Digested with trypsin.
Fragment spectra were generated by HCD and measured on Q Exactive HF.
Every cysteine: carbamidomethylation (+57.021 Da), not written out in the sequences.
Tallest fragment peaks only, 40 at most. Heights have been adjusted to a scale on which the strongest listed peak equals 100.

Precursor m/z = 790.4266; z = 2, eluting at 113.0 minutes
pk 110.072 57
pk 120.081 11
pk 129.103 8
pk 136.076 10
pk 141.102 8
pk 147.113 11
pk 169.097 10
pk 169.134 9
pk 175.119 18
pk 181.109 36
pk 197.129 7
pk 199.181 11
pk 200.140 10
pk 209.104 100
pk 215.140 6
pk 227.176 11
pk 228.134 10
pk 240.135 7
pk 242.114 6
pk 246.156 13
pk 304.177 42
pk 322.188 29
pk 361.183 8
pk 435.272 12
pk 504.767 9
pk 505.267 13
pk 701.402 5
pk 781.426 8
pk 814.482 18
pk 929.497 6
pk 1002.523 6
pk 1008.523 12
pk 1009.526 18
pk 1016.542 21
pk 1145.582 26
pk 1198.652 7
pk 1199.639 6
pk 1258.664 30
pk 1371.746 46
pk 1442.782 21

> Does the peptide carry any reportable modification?
Negative.

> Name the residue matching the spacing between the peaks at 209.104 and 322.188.
The gap amounts to 113.084; the matching residue is leucine or isoleucine (L/I) at residue mass 113.084.

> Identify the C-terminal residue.
R, arginine.

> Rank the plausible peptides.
{"HALLESDINIIGER": "99%"}

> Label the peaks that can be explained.
imm(H) at 110.072, y1 at 175.119, a2 at 181.109, int LL-CO at 199.181, int IN-CO at 200.140, b2 at 209.104, int LL at 227.176, int IN at 228.134, b3-H2O at 304.177, b3 at 322.188, y3 at 361.183, b4 at 435.272, y6 at 701.402, prec-H2O++ at 781.426, y7 at 814.482, y8 at 929.497, y9 at 1016.542, y10 at 1145.582, y11 at 1258.664, y12 at 1371.746, y13 at 1442.782

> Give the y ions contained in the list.
y1, y3, y6, y7, y8, y9, y10, y11, y12 and y13.

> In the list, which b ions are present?
b2, b3 and b4.

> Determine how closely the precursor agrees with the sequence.
Referenced to the computed m/z of 790.4256, the error is +1.3 ppm.